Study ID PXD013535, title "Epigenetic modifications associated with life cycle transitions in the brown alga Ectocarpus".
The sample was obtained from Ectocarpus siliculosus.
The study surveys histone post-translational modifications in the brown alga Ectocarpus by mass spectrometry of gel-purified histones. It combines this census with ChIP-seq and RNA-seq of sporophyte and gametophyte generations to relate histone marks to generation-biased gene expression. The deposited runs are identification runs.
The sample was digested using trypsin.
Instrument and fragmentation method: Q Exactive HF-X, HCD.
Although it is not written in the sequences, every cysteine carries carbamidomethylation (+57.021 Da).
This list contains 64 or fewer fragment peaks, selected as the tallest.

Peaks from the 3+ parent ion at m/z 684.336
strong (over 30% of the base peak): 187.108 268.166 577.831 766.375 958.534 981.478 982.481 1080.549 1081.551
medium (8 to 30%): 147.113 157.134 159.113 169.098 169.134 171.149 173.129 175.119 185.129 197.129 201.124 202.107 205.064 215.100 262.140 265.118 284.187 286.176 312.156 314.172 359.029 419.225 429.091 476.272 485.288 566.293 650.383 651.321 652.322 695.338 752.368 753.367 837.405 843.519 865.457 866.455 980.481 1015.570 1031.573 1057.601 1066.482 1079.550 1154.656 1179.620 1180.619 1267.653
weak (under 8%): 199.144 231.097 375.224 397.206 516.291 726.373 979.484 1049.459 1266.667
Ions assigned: y1 = 147.113, y4 = 419.225, y5 = 566.293, y6 = 695.338, y7 = 766.375, y8 = 837.405, y10 = 1066.482, b2 = 185.129, b3 = 286.176, y10-17 = 1049.459, b3-18 = 268.166, b4-18 = 397.206, b7-18 = 726.373, a2 = 157.134
Candidate: LATELESLQDNAAEFGSQK (confidence 99%)
Calculated monoisotopic mass: 2049.9855 Da; Share of listed intensity explained: 20%; Bond coverage: 9 of 18; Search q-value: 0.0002; Protein match: Uncharacterized protein (Esi_0046_0075, D7G1W5); Location: 16-34; Organism: Ectocarpus siliculosus; Order not fixed by the main ion series: L1-A2, E4-Q9, D10-N11, G16-Q18